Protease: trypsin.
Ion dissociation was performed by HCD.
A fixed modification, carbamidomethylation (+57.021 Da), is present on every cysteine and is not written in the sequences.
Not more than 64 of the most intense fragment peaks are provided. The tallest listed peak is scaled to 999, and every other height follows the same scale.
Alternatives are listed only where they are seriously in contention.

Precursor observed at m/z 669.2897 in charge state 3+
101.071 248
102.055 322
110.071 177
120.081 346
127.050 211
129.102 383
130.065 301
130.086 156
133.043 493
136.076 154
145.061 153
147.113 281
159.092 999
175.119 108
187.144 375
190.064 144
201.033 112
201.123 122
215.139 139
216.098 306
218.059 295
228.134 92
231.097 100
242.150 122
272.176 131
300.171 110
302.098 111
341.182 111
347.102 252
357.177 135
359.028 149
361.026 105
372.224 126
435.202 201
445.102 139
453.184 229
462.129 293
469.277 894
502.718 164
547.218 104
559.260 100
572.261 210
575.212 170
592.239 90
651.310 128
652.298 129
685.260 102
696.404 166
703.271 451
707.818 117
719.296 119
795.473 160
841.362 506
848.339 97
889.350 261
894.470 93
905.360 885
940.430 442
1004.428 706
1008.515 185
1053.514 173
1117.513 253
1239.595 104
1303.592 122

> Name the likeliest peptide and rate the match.
1. CGEDLQWLVGEM[+15.9949]HCQK [near certain]

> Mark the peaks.
159.092 (imm W) | 905.360 (y(7)) | 1004.428 (y(8)) | 841.362 (y(7)-64) | 133.043 (a(1)) | 703.271 (b(6)) | 940.430 (y(8)-64) | 129.102 (y(1)-18) | 102.055 (imm E) | 218.059 (b(2)) | 462.129 (b(4)) | 147.113 (y(1)) | 889.350 (b(7)) | 1117.513 (y(9)) | 347.102 (b(3)) | 101.071 (imm Q) | 453.184 (y(7)^2) | 572.261 (y(4)) | 435.202 (y(3)) | 110.071 (imm H) | 1053.514 (y(9)-64) | 575.212 (b(5)) | 502.718 (y(8)^2) | 130.086 (y(1)-17) | 190.064 (a(2)) | 357.177 (internal DLQ) | 272.176 (internal WL-28) | 652.298 (y(10)^2) | 1303.592 (y(10)) | 242.150 (internal LQ) | 719.296 (y(5)) | 707.818 (y(11)-17^2) | 302.098 (internal GED) | 300.171 (internal WL) | 547.218 (a(5)) | 1239.595 (y(10)-64) | 685.260 (b(6)-18) | 559.260 (y(9)^2) | 848.339 (y(6))
Likely interfering peptide: TLDM[+15.9949]ENFNTEVNIPPGAK/3 at m/z 669.32, with 215.139 (b(2)) | 372.224 (y(4)) | 469.277 (y(5)) | 696.404 (y(7)) | 795.473 (y(8))